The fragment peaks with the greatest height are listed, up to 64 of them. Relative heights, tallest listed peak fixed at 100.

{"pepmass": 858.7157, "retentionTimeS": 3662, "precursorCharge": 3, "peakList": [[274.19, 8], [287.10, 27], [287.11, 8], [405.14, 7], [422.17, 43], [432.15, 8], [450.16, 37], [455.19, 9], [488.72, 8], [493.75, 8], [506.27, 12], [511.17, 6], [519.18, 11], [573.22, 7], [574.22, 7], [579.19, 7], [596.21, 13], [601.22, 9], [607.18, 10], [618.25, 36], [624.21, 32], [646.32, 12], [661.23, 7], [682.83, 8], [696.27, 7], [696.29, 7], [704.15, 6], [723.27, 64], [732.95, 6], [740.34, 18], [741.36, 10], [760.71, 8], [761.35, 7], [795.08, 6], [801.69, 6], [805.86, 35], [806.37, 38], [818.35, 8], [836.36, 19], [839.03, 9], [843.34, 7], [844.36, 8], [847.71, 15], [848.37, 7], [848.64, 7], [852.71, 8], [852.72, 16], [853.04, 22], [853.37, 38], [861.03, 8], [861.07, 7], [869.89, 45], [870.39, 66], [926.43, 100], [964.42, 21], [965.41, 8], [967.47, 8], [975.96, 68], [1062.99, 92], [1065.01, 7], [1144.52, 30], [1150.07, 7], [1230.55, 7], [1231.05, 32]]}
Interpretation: N[Deamidated]GNYC[Propionamide]VLQMDQSYKPDENEVR
Probability: 95%
PTMs: deamidation on N1 and propionamide on C5 | Molecular formula: C107H164N30O40S2 | Share of listed intensity explained: 69% | Bonds covered: 12 of 20 | Residues the ladder does not order: N1-N3, Q11-Y13, K14-P15, E17-E19, V20-R21
Assignments: y2 274.19, y5 646.32, y6 761.35, y8(2+) 493.75, y11(2+) 682.83, y12(2+) 740.34, y13(2+) 805.86, y14(2+) 869.89, y15(2+) 926.43, y16(2+) 975.96, y17(2+) 1062.99, y18(2+) 1144.52, b3 287.10, b4 450.16, b5 624.21, b6 723.27, b7 836.36, b8 964.42, b4-18 432.15, b5-17 607.18, b7-18 818.35, a4 422.17, a5 596.21, parent-18(3+) 852.71, parent-17(3+) 853.04, parent-17(3+) M+1 853.37, y14(2+) M+1 870.39

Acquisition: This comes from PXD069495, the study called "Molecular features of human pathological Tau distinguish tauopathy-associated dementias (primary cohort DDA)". Sample: Homo sapiens. Cortex homogenised, sarkosyl-insoluble fraction isolated by ultracentrifugation, FASP trypsin digestion with acrylamide alkylation, C18 desalting; nanoElute C18 90 min gradient on timsTOF Pro in DDA-PASEF mode. Experimental condition: material: cerebral cortex; clinical group: chronic traumatic encephalopathy; extract: sarkosyl-insoluble fraction. Digestion protease: trypsin. Instrument: timsTOF Pro.